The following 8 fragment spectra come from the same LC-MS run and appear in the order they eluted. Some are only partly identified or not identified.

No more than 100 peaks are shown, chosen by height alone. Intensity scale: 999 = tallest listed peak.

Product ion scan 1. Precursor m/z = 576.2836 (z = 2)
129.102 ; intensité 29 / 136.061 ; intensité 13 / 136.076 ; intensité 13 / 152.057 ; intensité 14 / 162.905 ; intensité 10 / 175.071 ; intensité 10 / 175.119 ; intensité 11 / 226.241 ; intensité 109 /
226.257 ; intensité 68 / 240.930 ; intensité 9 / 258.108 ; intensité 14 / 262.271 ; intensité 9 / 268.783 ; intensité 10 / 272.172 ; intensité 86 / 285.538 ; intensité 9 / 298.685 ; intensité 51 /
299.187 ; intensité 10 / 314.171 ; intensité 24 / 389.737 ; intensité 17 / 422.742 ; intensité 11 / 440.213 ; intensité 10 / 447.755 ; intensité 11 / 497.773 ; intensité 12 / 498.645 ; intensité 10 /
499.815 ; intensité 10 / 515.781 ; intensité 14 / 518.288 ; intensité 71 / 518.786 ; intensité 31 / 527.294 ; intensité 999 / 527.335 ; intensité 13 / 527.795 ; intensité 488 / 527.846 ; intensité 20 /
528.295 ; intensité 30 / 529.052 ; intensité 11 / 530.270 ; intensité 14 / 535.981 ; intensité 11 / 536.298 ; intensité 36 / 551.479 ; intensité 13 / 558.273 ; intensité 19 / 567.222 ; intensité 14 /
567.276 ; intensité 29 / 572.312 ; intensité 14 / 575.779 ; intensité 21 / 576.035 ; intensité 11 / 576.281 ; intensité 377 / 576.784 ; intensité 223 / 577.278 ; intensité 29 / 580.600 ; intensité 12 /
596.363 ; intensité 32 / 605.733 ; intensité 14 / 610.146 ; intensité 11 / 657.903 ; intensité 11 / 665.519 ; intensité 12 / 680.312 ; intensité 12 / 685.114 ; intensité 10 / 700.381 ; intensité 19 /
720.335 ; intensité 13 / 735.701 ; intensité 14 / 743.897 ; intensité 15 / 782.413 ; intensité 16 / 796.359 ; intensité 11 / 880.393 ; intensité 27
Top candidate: unassigned
Observed mass: 1150.553 Da

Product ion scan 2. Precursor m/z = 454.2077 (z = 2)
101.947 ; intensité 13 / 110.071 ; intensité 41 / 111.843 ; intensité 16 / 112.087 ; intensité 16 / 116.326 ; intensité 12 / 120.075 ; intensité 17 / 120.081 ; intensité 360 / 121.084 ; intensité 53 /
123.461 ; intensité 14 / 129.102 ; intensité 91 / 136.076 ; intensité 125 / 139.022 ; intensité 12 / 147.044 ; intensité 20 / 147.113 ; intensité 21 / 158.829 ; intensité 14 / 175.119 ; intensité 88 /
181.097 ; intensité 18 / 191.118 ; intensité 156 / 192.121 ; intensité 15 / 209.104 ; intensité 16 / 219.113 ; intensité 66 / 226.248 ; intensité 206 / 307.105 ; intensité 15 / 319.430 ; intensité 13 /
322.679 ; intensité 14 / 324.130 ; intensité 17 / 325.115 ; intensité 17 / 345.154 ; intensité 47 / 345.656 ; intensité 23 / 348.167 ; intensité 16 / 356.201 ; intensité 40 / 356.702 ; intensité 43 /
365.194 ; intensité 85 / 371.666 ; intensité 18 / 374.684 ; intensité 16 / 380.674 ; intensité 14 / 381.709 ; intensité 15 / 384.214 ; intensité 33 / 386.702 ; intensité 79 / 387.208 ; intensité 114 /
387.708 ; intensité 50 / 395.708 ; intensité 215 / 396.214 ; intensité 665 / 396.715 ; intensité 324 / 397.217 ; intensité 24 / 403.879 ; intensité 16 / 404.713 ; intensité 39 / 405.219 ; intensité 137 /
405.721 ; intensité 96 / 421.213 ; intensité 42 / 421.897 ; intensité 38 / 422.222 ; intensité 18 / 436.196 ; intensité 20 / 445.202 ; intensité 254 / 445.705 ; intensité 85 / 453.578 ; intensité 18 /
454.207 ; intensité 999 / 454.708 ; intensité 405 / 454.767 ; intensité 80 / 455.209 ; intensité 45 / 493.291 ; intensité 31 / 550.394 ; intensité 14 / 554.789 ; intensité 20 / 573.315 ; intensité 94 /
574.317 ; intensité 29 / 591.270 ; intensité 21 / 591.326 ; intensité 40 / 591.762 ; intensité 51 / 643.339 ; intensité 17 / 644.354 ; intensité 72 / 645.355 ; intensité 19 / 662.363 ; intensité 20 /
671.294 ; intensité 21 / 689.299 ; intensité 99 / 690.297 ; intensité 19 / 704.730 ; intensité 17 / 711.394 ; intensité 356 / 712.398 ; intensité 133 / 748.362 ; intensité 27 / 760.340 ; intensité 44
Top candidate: unidentified
Observed mass: 906.401 Da

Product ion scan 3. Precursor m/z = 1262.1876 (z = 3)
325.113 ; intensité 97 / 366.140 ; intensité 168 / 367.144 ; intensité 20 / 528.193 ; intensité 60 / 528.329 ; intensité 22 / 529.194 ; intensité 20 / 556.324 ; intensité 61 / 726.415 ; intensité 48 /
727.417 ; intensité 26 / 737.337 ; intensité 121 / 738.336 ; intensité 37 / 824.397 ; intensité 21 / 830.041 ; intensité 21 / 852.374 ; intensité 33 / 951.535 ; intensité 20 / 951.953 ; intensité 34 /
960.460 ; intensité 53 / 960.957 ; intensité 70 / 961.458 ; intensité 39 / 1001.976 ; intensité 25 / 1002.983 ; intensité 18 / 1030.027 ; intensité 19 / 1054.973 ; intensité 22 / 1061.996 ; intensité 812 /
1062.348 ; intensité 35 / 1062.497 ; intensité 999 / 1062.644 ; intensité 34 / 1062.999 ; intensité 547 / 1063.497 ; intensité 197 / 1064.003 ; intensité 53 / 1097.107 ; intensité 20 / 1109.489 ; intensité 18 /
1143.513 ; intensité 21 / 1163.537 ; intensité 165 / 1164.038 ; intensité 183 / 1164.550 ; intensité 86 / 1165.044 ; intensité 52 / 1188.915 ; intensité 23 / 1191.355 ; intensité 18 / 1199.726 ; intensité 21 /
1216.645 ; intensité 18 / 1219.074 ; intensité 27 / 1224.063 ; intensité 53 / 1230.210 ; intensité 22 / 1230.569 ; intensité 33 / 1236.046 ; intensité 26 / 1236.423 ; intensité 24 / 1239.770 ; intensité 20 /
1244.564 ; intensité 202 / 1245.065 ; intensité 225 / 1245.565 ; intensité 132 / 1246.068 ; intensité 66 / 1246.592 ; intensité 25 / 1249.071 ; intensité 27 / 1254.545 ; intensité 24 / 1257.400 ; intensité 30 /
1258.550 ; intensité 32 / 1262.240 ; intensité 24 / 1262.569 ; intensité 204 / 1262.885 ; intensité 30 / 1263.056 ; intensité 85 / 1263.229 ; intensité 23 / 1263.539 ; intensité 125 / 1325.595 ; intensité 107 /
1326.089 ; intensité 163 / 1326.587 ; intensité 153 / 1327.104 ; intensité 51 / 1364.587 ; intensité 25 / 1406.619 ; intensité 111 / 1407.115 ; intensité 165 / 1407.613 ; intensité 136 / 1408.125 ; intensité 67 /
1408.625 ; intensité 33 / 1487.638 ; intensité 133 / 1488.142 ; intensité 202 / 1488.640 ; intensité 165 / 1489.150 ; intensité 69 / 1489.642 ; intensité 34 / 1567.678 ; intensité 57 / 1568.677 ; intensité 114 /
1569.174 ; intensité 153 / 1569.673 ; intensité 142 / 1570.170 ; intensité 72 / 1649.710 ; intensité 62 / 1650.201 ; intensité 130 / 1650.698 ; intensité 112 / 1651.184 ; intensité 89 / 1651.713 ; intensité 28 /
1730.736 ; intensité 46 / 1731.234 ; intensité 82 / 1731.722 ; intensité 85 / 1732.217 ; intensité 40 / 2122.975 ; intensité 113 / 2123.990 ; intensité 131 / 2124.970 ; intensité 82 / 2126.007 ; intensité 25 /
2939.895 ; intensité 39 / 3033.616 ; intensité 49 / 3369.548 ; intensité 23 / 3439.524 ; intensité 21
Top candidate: unassigned
Observed mass: 3783.541 Da

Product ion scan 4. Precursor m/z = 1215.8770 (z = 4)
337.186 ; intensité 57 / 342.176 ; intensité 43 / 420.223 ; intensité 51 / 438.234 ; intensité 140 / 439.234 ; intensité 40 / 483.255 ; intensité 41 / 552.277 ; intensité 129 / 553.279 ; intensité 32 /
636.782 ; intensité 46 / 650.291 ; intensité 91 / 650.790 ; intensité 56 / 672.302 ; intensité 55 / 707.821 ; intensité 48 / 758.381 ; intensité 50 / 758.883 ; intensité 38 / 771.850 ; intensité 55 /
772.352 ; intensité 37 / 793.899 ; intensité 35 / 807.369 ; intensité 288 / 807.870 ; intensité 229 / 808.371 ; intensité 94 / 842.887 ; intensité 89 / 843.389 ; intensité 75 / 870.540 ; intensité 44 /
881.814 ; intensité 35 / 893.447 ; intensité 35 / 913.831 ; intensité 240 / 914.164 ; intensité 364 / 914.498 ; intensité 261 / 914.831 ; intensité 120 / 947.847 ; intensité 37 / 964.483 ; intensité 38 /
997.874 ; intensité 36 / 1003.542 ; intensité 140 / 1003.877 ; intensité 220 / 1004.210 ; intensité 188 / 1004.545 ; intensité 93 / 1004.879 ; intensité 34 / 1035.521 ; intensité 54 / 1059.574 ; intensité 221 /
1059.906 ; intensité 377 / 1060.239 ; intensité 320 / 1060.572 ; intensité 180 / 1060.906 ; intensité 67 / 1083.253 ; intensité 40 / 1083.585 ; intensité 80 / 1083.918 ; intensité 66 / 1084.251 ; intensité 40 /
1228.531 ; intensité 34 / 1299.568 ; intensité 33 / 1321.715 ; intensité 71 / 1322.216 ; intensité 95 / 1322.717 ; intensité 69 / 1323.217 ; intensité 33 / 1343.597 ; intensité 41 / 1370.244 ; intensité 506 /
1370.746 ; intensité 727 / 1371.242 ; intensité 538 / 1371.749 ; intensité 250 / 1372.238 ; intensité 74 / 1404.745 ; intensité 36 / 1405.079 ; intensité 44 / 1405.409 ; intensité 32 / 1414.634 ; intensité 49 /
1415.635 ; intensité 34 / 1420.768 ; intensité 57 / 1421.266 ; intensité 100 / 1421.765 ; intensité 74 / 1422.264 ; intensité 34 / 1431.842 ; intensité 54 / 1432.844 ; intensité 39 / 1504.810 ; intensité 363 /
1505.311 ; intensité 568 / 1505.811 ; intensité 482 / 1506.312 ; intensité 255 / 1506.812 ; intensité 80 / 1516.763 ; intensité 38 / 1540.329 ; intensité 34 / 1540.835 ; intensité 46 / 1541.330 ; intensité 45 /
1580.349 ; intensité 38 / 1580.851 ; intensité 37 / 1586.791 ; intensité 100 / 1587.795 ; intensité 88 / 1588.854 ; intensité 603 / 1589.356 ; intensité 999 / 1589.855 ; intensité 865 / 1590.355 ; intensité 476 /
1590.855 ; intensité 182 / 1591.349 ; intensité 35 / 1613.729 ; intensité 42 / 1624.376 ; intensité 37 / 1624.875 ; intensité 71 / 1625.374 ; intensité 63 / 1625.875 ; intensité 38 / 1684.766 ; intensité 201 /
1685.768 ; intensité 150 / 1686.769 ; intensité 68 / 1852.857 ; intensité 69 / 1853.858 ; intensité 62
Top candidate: none found
Observed mass: 4859.479 Da

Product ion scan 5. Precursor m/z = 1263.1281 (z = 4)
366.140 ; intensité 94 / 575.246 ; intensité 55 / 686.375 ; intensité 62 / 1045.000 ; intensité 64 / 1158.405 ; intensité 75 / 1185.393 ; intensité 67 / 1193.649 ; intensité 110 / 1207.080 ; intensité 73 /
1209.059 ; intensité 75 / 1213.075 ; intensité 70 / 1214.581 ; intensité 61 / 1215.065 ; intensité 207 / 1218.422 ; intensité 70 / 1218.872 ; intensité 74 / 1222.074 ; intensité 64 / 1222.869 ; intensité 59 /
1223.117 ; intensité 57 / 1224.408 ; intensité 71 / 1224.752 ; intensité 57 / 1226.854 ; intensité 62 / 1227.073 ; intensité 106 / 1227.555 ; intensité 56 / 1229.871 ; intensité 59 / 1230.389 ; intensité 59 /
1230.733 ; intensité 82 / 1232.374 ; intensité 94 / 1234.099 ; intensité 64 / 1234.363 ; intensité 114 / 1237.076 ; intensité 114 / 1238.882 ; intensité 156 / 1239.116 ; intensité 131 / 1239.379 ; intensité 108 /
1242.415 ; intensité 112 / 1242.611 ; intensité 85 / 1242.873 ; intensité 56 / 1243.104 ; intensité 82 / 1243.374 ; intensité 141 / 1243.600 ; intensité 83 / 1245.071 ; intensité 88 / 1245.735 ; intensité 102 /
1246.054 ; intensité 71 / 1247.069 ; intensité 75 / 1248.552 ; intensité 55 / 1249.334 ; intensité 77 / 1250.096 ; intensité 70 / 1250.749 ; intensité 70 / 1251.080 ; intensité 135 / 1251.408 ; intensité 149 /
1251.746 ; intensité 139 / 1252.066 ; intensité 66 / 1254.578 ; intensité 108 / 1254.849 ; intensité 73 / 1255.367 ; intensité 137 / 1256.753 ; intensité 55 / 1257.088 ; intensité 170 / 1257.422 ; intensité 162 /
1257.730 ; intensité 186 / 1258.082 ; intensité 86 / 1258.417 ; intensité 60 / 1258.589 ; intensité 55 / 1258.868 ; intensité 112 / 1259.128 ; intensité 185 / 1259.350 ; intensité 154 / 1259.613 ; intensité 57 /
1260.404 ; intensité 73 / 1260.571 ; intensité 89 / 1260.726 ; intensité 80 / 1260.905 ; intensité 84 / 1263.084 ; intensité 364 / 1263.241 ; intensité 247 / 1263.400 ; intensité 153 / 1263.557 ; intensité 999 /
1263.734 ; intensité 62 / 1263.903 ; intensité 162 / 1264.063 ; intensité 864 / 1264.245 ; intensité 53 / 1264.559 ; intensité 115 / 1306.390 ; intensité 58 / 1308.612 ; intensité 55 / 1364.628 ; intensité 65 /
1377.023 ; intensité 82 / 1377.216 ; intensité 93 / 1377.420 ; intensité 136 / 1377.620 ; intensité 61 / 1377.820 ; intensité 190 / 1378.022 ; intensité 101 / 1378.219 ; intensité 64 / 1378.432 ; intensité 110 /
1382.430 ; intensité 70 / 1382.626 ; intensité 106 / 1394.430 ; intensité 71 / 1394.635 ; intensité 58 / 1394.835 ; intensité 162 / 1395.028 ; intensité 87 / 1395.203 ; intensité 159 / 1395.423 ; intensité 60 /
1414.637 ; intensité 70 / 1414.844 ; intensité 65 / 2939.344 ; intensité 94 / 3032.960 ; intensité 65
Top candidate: not identified
Observed mass: 5048.483 Da

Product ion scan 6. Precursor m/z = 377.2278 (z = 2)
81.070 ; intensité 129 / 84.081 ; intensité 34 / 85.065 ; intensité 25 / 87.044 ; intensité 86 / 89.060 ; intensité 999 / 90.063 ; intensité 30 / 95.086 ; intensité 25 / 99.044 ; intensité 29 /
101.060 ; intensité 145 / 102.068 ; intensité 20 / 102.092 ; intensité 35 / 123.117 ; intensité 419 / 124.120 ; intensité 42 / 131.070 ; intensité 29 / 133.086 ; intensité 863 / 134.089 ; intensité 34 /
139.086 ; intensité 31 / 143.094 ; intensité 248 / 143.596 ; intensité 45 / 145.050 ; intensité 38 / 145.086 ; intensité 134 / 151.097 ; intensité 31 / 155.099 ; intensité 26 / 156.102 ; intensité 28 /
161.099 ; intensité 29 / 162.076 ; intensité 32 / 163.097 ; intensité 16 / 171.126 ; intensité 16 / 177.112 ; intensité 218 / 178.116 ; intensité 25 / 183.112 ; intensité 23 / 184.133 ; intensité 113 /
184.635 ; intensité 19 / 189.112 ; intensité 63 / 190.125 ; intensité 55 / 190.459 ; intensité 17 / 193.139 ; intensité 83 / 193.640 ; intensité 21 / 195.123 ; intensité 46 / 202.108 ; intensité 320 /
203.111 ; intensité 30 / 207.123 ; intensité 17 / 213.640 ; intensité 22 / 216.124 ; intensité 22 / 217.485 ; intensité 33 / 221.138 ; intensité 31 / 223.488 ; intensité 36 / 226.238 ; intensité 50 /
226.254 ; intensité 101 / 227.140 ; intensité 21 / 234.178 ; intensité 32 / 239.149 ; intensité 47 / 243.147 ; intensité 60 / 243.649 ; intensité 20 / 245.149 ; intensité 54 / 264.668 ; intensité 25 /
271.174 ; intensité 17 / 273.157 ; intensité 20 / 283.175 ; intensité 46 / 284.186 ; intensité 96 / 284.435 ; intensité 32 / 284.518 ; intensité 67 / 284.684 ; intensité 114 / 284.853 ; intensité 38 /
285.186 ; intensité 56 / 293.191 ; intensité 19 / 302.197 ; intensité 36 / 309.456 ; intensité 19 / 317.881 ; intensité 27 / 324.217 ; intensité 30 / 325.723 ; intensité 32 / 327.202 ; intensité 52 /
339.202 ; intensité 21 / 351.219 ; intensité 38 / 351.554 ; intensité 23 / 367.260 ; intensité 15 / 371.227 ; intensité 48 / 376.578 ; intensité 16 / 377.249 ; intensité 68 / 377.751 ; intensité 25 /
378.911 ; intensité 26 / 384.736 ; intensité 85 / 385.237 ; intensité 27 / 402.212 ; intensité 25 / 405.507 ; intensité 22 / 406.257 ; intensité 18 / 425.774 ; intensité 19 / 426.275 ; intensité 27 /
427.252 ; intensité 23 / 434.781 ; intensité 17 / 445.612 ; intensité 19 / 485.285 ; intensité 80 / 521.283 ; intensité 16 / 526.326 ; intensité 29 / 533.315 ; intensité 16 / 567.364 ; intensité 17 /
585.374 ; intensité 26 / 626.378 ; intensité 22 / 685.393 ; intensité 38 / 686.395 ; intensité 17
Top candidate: unidentified
Observed mass: 752.441 Da

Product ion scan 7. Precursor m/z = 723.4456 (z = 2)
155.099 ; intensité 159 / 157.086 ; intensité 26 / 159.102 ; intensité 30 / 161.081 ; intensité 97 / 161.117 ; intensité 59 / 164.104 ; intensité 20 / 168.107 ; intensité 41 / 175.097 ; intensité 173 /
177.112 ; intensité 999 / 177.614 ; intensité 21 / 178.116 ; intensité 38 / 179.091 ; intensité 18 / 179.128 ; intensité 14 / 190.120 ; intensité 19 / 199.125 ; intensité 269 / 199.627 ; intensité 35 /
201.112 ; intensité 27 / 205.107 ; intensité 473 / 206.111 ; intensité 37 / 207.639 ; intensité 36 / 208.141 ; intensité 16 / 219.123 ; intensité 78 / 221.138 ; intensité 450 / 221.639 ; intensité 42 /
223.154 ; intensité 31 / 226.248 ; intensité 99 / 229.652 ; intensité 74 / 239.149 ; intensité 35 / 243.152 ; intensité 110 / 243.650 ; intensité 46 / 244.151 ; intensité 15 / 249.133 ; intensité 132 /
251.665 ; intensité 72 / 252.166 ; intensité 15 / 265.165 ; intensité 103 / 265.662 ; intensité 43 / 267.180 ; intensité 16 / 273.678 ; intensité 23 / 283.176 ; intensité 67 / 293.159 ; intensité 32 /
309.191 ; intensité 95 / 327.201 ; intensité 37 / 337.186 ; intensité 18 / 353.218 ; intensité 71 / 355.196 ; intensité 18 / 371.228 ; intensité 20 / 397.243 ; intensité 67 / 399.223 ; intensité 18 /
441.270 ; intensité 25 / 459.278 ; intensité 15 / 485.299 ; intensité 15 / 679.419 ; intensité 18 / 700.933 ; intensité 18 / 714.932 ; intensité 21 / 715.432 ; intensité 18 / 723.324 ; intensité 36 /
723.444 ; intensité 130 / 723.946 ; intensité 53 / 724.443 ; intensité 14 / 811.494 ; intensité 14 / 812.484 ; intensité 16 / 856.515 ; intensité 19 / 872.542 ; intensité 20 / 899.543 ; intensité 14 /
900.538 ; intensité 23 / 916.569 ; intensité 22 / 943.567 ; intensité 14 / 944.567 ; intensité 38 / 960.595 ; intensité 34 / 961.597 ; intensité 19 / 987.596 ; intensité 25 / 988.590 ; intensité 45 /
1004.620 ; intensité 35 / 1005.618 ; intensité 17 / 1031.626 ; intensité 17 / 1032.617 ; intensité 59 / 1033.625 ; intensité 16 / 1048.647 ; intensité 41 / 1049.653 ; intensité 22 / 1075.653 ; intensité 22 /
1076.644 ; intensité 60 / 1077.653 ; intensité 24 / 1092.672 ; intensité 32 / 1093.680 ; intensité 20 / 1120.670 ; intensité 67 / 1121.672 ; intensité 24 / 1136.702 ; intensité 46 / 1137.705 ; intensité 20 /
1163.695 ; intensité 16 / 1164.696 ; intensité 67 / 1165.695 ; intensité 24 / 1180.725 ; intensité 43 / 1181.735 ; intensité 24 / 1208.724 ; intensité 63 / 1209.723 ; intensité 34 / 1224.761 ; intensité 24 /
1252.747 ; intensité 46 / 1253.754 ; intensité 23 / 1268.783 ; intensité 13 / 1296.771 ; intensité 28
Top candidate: unassigned
Observed mass: 1444.877 Da

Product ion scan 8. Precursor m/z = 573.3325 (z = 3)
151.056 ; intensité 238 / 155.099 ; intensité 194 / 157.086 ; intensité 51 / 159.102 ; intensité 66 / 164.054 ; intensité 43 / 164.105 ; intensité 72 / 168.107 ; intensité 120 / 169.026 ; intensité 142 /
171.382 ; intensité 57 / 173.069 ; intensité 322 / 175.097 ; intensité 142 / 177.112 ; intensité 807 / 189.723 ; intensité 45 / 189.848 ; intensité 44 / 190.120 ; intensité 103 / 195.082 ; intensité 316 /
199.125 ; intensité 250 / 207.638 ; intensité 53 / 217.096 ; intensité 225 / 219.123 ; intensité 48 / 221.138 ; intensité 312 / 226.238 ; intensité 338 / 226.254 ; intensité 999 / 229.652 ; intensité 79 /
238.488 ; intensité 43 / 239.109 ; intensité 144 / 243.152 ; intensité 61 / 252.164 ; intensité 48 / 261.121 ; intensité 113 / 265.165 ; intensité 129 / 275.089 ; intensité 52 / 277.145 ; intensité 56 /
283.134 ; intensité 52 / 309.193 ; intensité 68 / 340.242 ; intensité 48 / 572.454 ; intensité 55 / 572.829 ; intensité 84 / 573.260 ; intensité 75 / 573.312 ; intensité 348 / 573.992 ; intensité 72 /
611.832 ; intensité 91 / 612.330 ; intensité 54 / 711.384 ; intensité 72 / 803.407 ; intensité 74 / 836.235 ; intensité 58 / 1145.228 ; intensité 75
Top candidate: none found
Observed mass: 1716.976 Da

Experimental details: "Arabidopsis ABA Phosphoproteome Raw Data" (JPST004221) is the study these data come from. Species of origin: Arabidopsis thaliana. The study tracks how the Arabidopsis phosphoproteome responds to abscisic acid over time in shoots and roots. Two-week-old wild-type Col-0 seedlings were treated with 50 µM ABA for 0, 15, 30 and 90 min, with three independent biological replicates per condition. Recorded for this sample: strain: Col-0; genotype: wild type; material: shoot; treatment: abscisic acid (ABA); dose: 50 µM; time: 90 min; extract: phosphopeptide enrichment (HAMMOC). The protein sample was treated with trypsin for digestion. Mass spectrometer Q Exactive, fragmentation HCD.